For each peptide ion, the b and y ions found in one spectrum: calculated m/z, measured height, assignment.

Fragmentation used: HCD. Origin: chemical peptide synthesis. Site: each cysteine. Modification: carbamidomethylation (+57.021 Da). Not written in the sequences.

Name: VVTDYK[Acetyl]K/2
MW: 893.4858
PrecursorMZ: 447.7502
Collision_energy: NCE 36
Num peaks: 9
147.1128 10 y1
199.1441 33 b2
300.1918 1 b3
317.2183 100 y2
480.2816 57 y3
578.2820 1 b5
595.3086 22 y4
696.3563 65 y5
795.4247 11 y6

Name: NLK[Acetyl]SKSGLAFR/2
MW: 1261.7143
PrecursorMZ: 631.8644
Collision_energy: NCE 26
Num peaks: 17
175.1190 13 y1
228.1343 14 b2
322.1874 3 y2
393.2245 11 y3
398.2398 46 b3
485.2718 9 b4
518.3009 100 y9++
563.3300 19 y5
574.8430 30 y10++
613.3668 4 b5
650.3621 43 y6
700.3988 8 b6
778.4570 23 y7
865.4890 82 y8
870.5043 3 b8
941.5414 2 b9
1035.5946 36 y9

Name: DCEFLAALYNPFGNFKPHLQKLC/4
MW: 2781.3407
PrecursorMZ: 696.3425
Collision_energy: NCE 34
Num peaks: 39
179.0485 24 y1
276.0649 67 b2
292.1326 16 y2
399.7182 2 y6++
405.1075 59 b3
420.2275 22 y3
448.2446 10 y7++
496.9308 3 y12+++
512.2921 3 y8++
529.2818 50 y13+++
548.2861 11 y4
552.1759 22 b4
567.2961 9 y14+++
585.8262 2 y9++
621.6505 2 y15+++
642.8477 4 y10++
659.3452 2 y16+++
661.3702 7 y5
665.2599 9 b5
671.3585 32 y11++
683.0242 1 y17+++
706.7033 2 y18+++
736.2971 15 b6
744.3980 2 y19+++
744.8926 22 y12++
788.3807 2 b20+++
793.4190 100 y13++
798.4291 4 y6
807.3342 23 b7
850.4405 24 y14++
895.4818 27 y7
920.4182 8 b8
931.9722 17 y15++
988.5142 6 y16++
1023.5768 4 y8
1024.0327 5 y17++
1059.5513 6 y18++
1170.6453 2 y9
1341.7096 2 y11

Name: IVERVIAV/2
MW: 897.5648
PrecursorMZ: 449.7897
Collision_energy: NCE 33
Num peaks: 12
118.0863 37 y1
189.1234 30 y2
213.1598 16 b2
249.6554 5 b4++
299.1896 6 b5++
498.3035 34 b4
557.3770 12 y5
597.3719 48 b5
686.4196 100 y6
710.4559 30 b6
781.4930 21 b7
785.4880 64 y7

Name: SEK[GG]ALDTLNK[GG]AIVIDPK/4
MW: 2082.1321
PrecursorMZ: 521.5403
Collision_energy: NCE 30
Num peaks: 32
147.1128 7 y1
217.0819 11 b2
230.1135 2 b3++
236.6419 1 y4++
244.1656 100 y2
286.1761 3 y5++
359.1925 8 y3
379.6876 2 b6++
430.2114 3 b7++
459.2198 9 b3
472.2766 18 y4
486.7535 1 b8++
499.3057 1 y8++
530.2569 10 b4
542.3138 5 y14+++
543.7749 1 b9++
556.3271 4 y9++
571.3450 35 y5
612.8691 3 y10++
643.3409 12 b5
646.3495 1 b16+++
664.8439 3 b10++
684.4291 17 y6
700.3624 9 b11++
720.9065 2 y12++
755.4662 10 y7
756.9045 4 b12++
758.3679 7 b6
859.4156 8 b7
972.4996 4 b8
997.6041 2 y8
1086.5426 2 b9

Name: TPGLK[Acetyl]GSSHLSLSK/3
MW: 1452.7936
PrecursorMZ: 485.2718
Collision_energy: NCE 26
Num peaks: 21
147.1128 10 y1
199.1077 19 b2
234.1448 10 y2
256.1292 3 b3
342.7056 6 y6++
369.2133 3 b4
434.2609 16 y4
454.2352 13 b9++
458.2484 23 y9++
510.7773 3 b10++
543.3011 45 y10++
547.3450 13 y5
554.2933 6 b11++
596.3402 6 b6
599.8431 16 y11++
628.3539 100 y12++
654.3513 3 b13++
676.8802 48 y13++
684.4039 6 y6
915.4894 16 y9
1085.5950 3 y10

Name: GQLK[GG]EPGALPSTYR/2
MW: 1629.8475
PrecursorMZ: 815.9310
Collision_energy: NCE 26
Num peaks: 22
175.1190 2 y1
186.0873 11 b2
299.1714 6 b3
338.1823 1 y2
526.2620 1 y4
541.3093 12 b4
623.3148 29 y5
666.8489 7 y11++
670.3519 26 b5
723.3910 10 y12++
736.3988 9 y6
767.4046 1 b6
787.4203 2 y13++
807.4359 9 y7
824.4261 1 b7
864.4574 4 y8
895.4632 4 b8
961.5101 100 y9
1008.5472 11 b9
1090.5527 34 y10
1332.6907 6 y11
1445.7747 2 y12

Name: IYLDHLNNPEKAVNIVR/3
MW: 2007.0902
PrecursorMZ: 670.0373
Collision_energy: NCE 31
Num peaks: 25
175.1190 47 y1
274.1874 4 y2
277.1547 37 b2
400.2610 12 y7++
492.2509 2 b8++
501.3144 24 y4
513.3087 14 y9++
600.3828 35 y5
627.3517 10 y11++
642.3246 82 b5
671.4199 57 y6
683.8937 16 y12++
704.8646 2 b12++
752.4232 47 y13++
755.4086 100 b6
799.5148 49 y7
809.9366 37 y14++
866.4786 57 y15++
928.5574 10 y8
948.0103 22 y16++
983.4945 24 b8
1025.6102 20 y9
1139.6531 2 y10
1209.5898 4 b10
1253.6960 8 y11

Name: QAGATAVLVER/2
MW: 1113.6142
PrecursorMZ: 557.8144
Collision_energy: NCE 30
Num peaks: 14
175.1190 13 y1
200.1030 27 b2
257.1244 7 b3
304.1616 17 y2
328.1616 7 b4
403.2299 25 y3
429.2092 3 b5
516.3140 72 y4
615.3824 72 y5
686.4196 78 y6
787.4672 78 y7
858.5043 12 y8
915.5258 100 y9
986.5629 23 y10

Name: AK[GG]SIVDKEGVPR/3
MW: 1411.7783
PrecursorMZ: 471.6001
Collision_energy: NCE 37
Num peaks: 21
136.5895 2 y2++
175.1190 27 y1
186.1237 5 y3++
272.1717 35 y2
314.1823 8 b2
343.2032 24 y6++
371.2401 6 y3
400.7167 14 y7++
401.2143 9 b3
428.2616 100 y4
450.2509 27 y8++
506.7929 11 y9++
514.2984 3 b4
550.3090 43 y10++
557.3042 87 y5
671.3779 5 y11++
685.3992 45 y6
800.4261 70 y7
899.4945 51 y8
1012.5786 6 y9
1099.6106 14 y10

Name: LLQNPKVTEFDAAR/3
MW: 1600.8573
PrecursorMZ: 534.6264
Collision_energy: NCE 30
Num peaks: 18
175.1190 5 y1
227.1754 18 b2
246.1561 2 y2
290.1479 3 y5++
317.1932 17 y3
355.2340 9 b3
405.1931 2 y7++
432.2201 16 y4
567.3011 3 y10++
579.2885 28 y5
624.3226 100 y11++
688.3519 1 y12++
694.4246 1 b6
708.3311 17 y6
793.4930 1 b7
809.3788 28 y7
908.4472 14 y8
1247.6378 2 y11

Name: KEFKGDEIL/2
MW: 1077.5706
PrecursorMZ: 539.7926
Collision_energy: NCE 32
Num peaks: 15
132.1019 45 y1
245.1860 22 y2
258.1448 8 b2
353.1819 14 b6++
405.2133 24 b3
417.7032 35 b7++
474.2453 35 b8++
533.3082 18 b4
590.3297 6 b5
674.3719 10 y6
705.3566 16 b6
821.4404 20 y7
834.3992 100 b7
947.4833 43 b8
950.4829 18 y8